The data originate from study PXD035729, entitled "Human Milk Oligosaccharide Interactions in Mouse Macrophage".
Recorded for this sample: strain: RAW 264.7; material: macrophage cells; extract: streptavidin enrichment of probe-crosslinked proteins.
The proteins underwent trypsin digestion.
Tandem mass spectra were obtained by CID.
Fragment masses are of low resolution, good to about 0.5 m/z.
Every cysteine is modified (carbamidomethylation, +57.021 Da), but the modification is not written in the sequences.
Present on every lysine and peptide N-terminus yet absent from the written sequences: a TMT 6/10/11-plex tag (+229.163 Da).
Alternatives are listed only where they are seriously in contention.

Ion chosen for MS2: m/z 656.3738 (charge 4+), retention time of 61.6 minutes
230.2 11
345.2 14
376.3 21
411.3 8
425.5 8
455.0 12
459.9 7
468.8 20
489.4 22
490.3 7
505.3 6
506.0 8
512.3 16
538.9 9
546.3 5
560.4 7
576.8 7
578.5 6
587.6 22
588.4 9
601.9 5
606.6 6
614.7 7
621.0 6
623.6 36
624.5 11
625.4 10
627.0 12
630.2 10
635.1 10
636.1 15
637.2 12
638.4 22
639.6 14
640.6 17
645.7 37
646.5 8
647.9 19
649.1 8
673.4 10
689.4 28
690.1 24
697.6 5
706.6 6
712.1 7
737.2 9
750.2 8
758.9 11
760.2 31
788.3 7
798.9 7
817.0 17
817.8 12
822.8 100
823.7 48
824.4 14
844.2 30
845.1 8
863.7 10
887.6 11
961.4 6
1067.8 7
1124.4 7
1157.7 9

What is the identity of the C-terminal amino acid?
Residue: lysine (K).

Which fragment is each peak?
345.2 [b(1)], 376.3 [y(1)], 425.5 [b(3)++], 468.8 [b(4)++], 489.4 [y(2)], 490.3 [y(2) iso1], 512.3 [b(9)+++], 587.6 [b(11)+++], 623.6 [y(9)++], 645.7 [b(13)+++], 689.4 [y(4) or b(8)++], 760.2 [y(16)+++], 844.2 [y(13)++], 863.7 [y(6)], 887.6 [y(14)++], 961.4 [y(15)++], 1067.8 [b(15)++], 1124.4 [b(16)++]

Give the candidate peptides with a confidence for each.
DKFSPTQDRPESSTVLK
Match confidence: very strong, 99%
Competing matches: n/a